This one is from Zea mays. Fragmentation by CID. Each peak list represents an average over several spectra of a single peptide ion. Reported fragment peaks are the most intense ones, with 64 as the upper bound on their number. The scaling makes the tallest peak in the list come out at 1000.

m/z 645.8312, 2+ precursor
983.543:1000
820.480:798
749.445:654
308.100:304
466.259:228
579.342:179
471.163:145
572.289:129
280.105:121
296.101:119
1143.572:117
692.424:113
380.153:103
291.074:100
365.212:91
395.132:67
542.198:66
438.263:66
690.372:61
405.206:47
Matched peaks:
y3 365.212
y4 466.259
y5 579.342
y6 692.424
y7 749.445
y8 820.480
y9 983.543
y10 1143.572
y10^2 572.289
b2 308.100
b3 471.163
b4 542.198
a2 280.105
internal C(cam)YA 395.132
internal YAGL 405.206
Leading candidate: FC(cam)YAGLITAFK
Assignment confidence: high
Mods: carbamidomethylation on C2
Formula: C62H91N13O15S
Calculated mass: 1289.6478 Da
Matched intensity: 90%
Cleavages seen: 8 of 10